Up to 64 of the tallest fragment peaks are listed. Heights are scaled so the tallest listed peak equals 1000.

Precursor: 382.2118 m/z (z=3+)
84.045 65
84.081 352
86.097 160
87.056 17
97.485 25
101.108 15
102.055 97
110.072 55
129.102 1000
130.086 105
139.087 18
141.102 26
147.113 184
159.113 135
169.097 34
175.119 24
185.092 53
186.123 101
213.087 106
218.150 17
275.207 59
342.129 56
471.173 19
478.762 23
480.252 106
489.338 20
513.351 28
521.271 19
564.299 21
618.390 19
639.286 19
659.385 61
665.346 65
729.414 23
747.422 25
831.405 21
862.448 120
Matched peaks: [(147.113, "y(1)"), (275.207, "y(2)"), (489.338, "y(4)"), (747.422, "y(6)"), (862.448, "y(7)"), (480.252, "y(8)++"), (186.123, "b(2)"), (129.102, "y(1)-H2O"), (130.086, "y(1)-NH3"), (729.414, "y(6)-H2O"), (169.097, "b(2)-NH3"), (342.129, "PDE internal"), (471.173, "PDEE internal"), (84.045, "imm(E-H2O)"), (84.081, "imm(K-NH3)"), (86.097, "imm(L/I)"), (101.108, "imm(K)"), (102.055, "imm(E)")]
Candidate peptides: {"GKPDEETLKK": "firm"}
Modifications: none | Chemical formula: C49H85N13O18 | Calculated monoisotopic mass: 1143.6136 Da | Precursor mass error: +0.0 ppm | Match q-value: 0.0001 | From protein: tRNA-aminoacylation cofactor ARC1 (ARC1, P46672) | Location: 164-173 | Species: Saccharomyces cerevisiae | Neutral mass: 1143.614 Da

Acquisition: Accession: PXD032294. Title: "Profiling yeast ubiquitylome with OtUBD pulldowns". The sample was taken from Saccharomyces cerevisiae. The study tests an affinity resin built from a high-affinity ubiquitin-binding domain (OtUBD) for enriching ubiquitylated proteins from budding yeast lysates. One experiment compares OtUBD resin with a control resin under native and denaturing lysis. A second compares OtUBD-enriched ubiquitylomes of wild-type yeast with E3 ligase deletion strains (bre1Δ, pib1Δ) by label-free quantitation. Recorded for this sample: material: whole cell lysate, affinity pulldown eluate; medium: YPD; time: mid-exponential phase. The protease here was trypsin. Acquisition instrument: Q Exactive.